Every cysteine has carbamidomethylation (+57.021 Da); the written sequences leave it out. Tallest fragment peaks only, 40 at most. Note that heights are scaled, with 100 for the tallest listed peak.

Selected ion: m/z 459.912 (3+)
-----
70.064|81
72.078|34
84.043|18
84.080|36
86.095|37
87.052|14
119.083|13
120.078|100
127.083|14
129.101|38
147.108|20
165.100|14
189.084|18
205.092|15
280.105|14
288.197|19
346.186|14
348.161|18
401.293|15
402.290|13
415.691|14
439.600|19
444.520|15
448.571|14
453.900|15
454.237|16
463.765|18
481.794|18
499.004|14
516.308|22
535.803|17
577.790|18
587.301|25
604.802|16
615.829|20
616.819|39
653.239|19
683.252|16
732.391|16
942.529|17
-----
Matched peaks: 70.064 is imm. P, 84.080 is imm. K-NH3, 86.095 is imm. L/I, 120.078 is imm. F, 401.293 is y3, 453.900 is precursor-H2O³⁺, 454.237 is precursor-NH3³⁺, 516.308 is y4, 535.803 is y9²⁺, 615.829 is y10²⁺, 732.391 is y6, 942.529 is y8
Sequences that fit:
* FCKPLDTDLIR (prob. 99%)
Mods: only the fixed ones
Formula: C61H100N16O18S
Calculated mass: 1376.7122 Da
Matched intensity: 43%
Bond coverage: 6 of 10
Neutral mass: 1376.714 Da
Stretches of unproven order: P4-L5, D6-T7, L9-R11

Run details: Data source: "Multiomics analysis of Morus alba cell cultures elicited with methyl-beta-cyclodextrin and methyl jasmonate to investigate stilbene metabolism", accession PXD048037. The sample is from Morus alba. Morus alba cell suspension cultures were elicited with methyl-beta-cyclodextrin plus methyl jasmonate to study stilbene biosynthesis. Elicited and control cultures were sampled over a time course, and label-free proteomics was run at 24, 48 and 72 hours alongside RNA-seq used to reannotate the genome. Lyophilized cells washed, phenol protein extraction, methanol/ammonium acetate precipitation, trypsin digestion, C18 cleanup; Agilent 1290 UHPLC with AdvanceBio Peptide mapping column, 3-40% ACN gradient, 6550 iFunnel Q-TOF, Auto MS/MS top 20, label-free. Recorded for this sample: material: suspension culture cells; extract: total protein, phenol extraction, tryptic digest. Proteins were cut into peptides with trypsin. Instrument used: 6550 iFunnel Q-TOF LC/MS. Fragmentation used: CID.